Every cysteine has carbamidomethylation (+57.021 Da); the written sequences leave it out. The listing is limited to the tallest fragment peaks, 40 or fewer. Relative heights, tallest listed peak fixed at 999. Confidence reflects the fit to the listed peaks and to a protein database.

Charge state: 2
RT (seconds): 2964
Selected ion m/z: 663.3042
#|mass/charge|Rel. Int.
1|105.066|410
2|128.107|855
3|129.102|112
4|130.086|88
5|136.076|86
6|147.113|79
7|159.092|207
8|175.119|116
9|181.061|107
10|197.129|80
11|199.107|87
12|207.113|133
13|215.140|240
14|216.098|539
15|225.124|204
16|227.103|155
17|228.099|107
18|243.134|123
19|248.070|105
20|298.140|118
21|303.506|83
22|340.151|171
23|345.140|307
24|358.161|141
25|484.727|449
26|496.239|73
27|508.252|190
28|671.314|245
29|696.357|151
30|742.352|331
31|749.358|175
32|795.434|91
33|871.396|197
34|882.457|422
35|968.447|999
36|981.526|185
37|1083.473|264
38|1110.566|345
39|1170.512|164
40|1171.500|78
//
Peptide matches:
* (ac)-LSDPEAYGFER [85%]
Modifications: acetylation on the N-terminus
Elemental formula: C59H84N14O21
Theoretical neutral mass: 1324.5935 Da
Share of listed intensity explained: 57%
Measured neutral mass: 1324.594 Da
Explained peaks: 128.11 a1; 136.08 Y immonium; 175.12 y1; 199.11 internal-PE-CO; 215.14 a2; 225.12 b2-H2O; 227.10 internal-PE; 243.13 b2; 298.14 internal-PEA; 340.15 b3-H2O; 358.16 b3; 484.73 y8 2+; 508.25 y4; 671.31 y5; 742.35 y6; 871.40 y7; 968.45 y8; 1083.47 y9; 1170.51 y10

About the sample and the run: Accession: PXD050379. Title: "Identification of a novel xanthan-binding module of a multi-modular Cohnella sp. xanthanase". The analysed material came from Cohnella sp. Digest: trypsin. MS/MS on Q Exactive HF, fragmentation by HCD.